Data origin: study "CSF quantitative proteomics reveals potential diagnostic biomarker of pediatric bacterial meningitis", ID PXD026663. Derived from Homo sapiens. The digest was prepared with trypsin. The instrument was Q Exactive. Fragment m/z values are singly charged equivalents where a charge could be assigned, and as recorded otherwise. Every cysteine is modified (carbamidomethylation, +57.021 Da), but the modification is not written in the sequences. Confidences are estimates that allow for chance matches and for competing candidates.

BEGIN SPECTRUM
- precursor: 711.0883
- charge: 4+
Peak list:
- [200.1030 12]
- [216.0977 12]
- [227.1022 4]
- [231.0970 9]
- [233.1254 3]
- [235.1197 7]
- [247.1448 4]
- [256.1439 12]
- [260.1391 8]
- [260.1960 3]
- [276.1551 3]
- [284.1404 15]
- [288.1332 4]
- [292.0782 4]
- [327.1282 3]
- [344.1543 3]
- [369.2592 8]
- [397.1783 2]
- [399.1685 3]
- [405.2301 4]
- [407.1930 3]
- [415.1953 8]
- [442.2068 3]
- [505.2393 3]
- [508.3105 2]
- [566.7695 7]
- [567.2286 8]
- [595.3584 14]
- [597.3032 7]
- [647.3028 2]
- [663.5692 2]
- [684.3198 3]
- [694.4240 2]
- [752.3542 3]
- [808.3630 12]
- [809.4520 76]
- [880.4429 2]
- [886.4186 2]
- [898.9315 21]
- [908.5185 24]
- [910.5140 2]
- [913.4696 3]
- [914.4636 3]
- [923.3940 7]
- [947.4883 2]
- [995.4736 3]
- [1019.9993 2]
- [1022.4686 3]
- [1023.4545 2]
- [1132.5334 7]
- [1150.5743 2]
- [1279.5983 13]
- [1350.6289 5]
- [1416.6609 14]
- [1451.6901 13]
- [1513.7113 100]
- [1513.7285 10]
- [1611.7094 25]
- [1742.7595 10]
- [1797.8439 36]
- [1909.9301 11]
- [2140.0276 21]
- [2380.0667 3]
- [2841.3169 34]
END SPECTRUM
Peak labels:
276.1551: y2 +EK
407.1930: y3 +M
567.2286: y4 +C
808.3630: y7 +GAL
923.3940: y8 +D
1022.4686: y9 +V
1150.5743: y10 +K
1279.5983: y11 +E
1416.6609: y12 +H
1513.7113: y13 +P
505.2393: y13^3+
898.9315: y15^2+ +PW
1909.9301: y16 +L
1019.9993: y17^2+ +E
2140.0276: y18 +T
216.0977: b3 +SGA
344.1543: b4 +Q
415.1953: b5 +A
1132.5334: y10-H2O
566.7695: y10-H2O^2+
327.1282: b4-NH3
397.1783: b5-H2O
684.3198: b7-H2O
2841.3169: parent
200.1030: int AQ
231.0970: int TE
235.1197: int PH
256.1439: int PW-CO
260.1391: int TW-CO
284.1404: int PW
288.1332: int TW
292.0782: int CM
Sequence: SGAQATWTELPWPHEKVDGALCMEK
Estimated confidence: near certain
Mods: only the fixed ones
Molecular formula: C125H189N33O39S2
Precursor error: -0.7 ppm
Matched intensity: 57%
Cleavages seen: 17 of 24
Taxon: Homo sapiens
Measured neutral mass: 2840.324 Da
Residues the ladder does not order: S1-A3, T6-W7, P11-W12, G19-L21, E24-K25